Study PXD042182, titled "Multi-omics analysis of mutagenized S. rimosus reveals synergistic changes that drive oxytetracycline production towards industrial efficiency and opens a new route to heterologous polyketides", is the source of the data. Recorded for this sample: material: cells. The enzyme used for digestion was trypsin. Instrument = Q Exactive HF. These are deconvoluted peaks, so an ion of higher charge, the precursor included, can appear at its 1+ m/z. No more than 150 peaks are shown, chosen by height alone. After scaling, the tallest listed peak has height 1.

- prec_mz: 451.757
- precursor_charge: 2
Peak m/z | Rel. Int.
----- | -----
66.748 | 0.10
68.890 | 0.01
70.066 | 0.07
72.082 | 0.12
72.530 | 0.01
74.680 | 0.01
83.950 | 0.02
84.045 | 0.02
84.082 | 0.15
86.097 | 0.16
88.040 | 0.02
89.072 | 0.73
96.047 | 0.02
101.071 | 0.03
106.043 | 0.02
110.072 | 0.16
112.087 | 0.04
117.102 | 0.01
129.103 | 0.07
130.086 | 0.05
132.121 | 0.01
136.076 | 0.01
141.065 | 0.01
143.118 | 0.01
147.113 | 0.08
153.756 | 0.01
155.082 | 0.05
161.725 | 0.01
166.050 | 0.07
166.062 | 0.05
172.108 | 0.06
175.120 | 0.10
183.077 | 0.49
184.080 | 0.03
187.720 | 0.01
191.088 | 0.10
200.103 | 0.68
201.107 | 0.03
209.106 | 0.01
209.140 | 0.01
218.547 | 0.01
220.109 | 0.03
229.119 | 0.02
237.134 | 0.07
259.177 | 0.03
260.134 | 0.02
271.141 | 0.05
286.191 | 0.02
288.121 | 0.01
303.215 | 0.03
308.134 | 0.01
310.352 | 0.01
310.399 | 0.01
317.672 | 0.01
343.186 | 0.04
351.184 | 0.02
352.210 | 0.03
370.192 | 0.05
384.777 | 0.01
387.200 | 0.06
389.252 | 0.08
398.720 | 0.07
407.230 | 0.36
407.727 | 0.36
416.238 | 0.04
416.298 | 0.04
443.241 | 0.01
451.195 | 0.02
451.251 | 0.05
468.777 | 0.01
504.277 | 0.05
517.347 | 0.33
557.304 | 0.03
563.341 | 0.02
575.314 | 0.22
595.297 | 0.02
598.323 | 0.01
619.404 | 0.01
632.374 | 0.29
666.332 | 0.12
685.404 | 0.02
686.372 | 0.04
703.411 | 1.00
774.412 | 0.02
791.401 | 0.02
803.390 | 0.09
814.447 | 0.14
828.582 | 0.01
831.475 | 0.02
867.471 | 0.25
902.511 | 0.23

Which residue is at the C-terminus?
Lysine, written K.

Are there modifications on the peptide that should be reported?
No.

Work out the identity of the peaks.
147.113 y1 +K | 303.215 y2 +R | 416.298 y3 +L | 517.347 y4 +T | 259.177 y4(2+) | 632.374 y5 +D | 703.411 y6 +A | 352.210 y6(2+) | 831.475 y7 +Q | 416.238 y7(2+) | 200.103 b2 +AQ | 271.141 b3 +A | 129.103 y1-18 | 130.086 y1-17 | 286.191 y2-17 | 685.404 y6-18 | 814.447 y7-17 | 407.230 y7-18(2+) | 407.727 y7-17(2+) | 183.077 b2-17 | 370.192 b7-17(2+) | 172.108 a2 | 443.241 precursor-17(2+) | 902.511 precursor | 288.121 ADT internal | 84.045 imm. Q-17 | 84.082 imm. K-17 | 86.097 imm. L/I | 88.040 imm. D | 101.071 imm. Q | 112.087 imm. R-17 | 184.080 b2-17 iso1 | 201.107 b2 iso1

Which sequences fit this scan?
AQADTLRK, 0.99

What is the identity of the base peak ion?
Identity of m/z 703.411: y6 - the last 6 residues (ADTLRK), charge 1+.